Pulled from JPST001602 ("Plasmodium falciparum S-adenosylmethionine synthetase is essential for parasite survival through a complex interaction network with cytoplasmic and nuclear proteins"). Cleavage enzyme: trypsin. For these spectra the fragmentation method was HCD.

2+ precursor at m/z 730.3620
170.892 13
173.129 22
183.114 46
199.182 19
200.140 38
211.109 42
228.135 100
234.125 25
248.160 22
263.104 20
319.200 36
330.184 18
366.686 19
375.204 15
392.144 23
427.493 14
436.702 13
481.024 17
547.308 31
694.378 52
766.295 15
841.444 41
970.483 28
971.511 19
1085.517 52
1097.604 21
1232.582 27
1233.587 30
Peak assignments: {"a2": 200.140, "b2-NH3": 211.109, "b2": 228.135, "y2": 248.160, "internal-FD": 263.104, "y3": 319.200, "b3": 375.204, "internal-FDE": 392.144, "y5": 547.308, "y6": 694.378, "y7": 841.444, "y8": 970.483, "y9": 1085.517, "y10": 1232.582, "y10 iso1": 1233.587}
Top hit: LNFDEFFDIATK, probability 0.99
PTMs: none
Elemental formula: C69H98N14O21
Precursor mass error: +4.3 ppm
Cleavages seen: 8 of 11
Precursor neutral mass: 1458.709 Da